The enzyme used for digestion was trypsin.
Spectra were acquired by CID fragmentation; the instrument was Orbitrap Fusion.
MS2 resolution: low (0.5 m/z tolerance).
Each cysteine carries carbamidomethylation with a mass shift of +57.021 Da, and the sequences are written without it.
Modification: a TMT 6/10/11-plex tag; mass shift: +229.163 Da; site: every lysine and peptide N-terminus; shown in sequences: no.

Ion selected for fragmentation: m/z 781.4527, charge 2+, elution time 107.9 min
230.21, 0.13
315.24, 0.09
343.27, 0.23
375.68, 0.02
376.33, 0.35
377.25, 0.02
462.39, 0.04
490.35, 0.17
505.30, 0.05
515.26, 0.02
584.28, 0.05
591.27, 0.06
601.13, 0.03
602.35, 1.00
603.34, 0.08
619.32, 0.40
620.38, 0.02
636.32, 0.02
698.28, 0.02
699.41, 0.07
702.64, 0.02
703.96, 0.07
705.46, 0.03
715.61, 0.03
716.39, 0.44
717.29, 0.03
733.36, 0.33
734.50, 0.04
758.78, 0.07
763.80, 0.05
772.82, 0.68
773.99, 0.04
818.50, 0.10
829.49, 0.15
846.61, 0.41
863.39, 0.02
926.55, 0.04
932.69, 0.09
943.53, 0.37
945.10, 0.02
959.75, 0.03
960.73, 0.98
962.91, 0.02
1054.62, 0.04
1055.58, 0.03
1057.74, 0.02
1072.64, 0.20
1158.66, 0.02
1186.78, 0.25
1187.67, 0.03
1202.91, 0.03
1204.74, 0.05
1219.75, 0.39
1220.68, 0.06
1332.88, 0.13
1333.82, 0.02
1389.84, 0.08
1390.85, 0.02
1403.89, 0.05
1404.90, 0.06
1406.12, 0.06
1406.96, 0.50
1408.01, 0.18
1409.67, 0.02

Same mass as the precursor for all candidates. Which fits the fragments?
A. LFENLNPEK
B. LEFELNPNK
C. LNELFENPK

Candidate A.

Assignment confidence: 99%
Ion assignments: 376.33 [y1 +K], 505.30 [y2 +E], 602.35 [y3 +P], 716.39 [y4 +N], 829.49 [y5 +L], 943.53 [y6 +N], 1072.64 [y7 +E], 1219.75 [y8 +F], 343.27 [b1 +L], 490.35 [b2 +F], 619.32 [b3 +E], 733.36 [b4 +N], 846.61 [b5 +L], 960.73 [b6 +N], 1057.74 [b7 +P], 1186.78 [b8 +E], 699.41 [y4-NH3], 926.55 [y6-NH3], 1054.62 [y7-H2O], 315.24 [a1], 462.39 [a2], 705.46 [a4], 818.50 [a5], 1158.66 [a8], 772.82 [prec-H2O^2], 377.25 [y1 isotope], 603.34 [y3 isotope], 620.38 [b3 isotope], 717.29 [y4 isotope], 734.50 [b4 isotope], 1187.67 [b8 isotope], 1220.68 [y8 isotope]